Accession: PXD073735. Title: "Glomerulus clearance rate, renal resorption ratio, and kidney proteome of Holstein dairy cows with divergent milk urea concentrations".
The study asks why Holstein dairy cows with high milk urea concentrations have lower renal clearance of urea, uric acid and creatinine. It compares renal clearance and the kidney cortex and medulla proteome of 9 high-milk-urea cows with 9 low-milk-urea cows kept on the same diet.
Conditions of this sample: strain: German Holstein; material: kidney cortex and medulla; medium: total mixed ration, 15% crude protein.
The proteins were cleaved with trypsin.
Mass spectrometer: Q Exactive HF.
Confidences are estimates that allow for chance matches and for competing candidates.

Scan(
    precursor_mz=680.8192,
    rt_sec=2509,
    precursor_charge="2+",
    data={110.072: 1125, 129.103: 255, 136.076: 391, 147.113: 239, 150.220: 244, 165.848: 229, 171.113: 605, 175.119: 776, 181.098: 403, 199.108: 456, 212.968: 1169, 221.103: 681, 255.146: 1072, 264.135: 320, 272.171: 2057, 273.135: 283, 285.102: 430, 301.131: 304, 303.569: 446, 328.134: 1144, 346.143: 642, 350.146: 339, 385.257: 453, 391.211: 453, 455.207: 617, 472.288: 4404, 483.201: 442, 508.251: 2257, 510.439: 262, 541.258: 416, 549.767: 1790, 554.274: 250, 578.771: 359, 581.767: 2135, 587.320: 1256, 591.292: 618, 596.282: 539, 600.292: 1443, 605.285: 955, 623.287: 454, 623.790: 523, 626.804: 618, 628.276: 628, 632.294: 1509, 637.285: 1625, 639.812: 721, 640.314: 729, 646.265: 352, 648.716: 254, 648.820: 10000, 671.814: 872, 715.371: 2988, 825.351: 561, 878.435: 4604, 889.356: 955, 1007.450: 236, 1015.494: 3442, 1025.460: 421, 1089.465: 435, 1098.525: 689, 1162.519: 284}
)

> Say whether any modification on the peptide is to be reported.
Yes. On the peptide: oxidation on M3.

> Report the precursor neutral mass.
A neutral mass of 1359.624 Da follows from (m/z − 1.00728) × 2.

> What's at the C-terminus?
R, arginine.

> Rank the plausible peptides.
PTM[+15.9949]HYQDSLPR, high, 99%

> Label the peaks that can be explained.
H immonium at 110.072; Y immonium at 136.076; a_2 at 171.113; y_1 at 175.119; b_2-H2O at 181.098; b_2 at 199.108; y_2-NH3 at 255.146; y_2 at 272.171; internal HY-CO at 273.135; internal M[+15.9949]H at 285.102; internal HY at 301.131; b_3-H2O at 328.134; b_3 at 346.143; y_3 at 385.257; a_4 at 455.207; y_4 at 472.288; b_4 at 483.201; y_8^2+ at 508.251; y_9-CH4SO^2+ at 549.767; y_9^2+ at 581.767; y_5 at 587.320; y_10-CH4SO^2+ at 600.292; y_10-H2O^2+ at 623.287; y_10-H2O^2+ 13C at 623.790; y_10^2+ at 632.294; b_5 at 646.265; parent-CH4SO^2+ at 648.820; parent-H2O^2+ at 671.814; y_6 at 715.371; b_7-CH4SO at 825.351; y_7 at 878.435; b_7 at 889.356; y_8 at 1015.494; b_9 at 1089.465; y_9-CH4SO at 1098.525; y_9 at 1162.519